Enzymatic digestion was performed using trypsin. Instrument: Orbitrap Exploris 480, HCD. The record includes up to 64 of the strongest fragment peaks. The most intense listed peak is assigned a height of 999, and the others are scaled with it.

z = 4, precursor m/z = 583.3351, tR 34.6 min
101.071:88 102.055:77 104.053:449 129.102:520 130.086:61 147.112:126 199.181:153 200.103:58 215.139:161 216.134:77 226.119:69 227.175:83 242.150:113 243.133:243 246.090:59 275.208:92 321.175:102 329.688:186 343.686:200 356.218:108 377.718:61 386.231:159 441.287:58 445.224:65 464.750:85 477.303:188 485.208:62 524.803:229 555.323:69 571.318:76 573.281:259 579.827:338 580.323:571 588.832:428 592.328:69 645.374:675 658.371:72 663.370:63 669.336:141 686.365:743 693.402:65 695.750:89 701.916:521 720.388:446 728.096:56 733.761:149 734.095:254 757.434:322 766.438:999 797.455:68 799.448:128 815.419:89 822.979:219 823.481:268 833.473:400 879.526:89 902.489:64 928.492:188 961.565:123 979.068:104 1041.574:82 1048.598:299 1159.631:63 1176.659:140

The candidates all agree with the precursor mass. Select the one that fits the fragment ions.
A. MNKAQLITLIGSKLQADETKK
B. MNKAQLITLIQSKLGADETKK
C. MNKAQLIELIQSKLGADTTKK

Candidate C: MNKAQLIELIQSKLGADTTKK. Matching the b and y ions to the spectrum gives 14 for A, 14 for B and 29 for C.

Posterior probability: 99%
Fragment ions: 101.071 -> immonium Q, 102.055 -> immonium E, 104.053 -> immonium M, 129.102 -> y1-H2O, 130.086 -> y1-NH3, 147.112 -> y1, 199.181 -> int. LI-CO, 200.103 -> int. AQ, 215.139 -> int. IE-CO, 216.134 -> int. SK, 227.175 -> int. LI, 242.150 -> int. QL, 243.133 -> int. IE, 246.090 -> b2, 275.208 -> y2, 343.686 -> b6++, 356.218 -> int. LIE, 445.224 -> b4, 464.750 -> b8++, 477.303 -> y4, 524.803 -> y10++, 573.281 -> b5, 579.827 -> y11-H2O++, 588.832 -> y11++, 592.328 -> y5, 645.374 -> y12++, 658.371 -> a6, 663.370 -> y6, 669.336 -> b6-NH3, 686.365 -> b6, 693.402 -> y13-NH3++, 695.750 -> y19+++, 701.916 -> y13++, 720.388 -> y7, 733.761 -> y20+++, 734.095 -> y20+++ iso1, 757.434 -> y14-H2O++, 766.438 -> y14++, 797.455 -> b14-NH3++, 799.448 -> b7, 822.979 -> y15++, 823.481 -> y15++ iso1, 833.473 -> y8, 879.526 -> y16++, 928.492 -> b8, 961.565 -> y9, 979.068 -> y18++, 1041.574 -> b9, 1048.598 -> y10, 1159.631 -> y11-NH3, 1176.659 -> y11